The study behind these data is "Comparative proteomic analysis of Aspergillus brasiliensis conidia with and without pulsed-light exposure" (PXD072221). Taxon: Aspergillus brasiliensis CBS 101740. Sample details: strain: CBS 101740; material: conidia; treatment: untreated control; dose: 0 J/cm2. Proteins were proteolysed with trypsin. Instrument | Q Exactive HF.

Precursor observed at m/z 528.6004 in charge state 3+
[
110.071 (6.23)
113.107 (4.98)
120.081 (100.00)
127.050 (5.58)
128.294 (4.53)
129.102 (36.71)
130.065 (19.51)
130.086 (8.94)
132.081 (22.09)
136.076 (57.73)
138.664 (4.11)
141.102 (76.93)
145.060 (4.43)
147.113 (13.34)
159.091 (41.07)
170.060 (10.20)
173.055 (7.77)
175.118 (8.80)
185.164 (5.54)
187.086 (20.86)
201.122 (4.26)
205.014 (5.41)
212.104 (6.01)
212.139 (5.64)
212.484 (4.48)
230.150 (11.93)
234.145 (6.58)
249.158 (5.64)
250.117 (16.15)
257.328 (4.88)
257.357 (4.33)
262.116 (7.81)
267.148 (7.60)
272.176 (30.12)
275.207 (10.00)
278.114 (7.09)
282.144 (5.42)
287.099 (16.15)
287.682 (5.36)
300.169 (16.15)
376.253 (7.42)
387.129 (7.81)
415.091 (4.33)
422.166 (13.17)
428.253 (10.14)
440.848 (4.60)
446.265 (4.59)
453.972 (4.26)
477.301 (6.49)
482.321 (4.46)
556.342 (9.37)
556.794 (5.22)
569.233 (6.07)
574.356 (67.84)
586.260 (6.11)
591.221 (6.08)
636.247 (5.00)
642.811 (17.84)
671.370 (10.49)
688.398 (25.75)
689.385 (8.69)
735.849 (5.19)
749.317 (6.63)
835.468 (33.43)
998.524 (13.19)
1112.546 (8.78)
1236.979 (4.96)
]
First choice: unknown
Precursor neutral mass: 1582.779 Da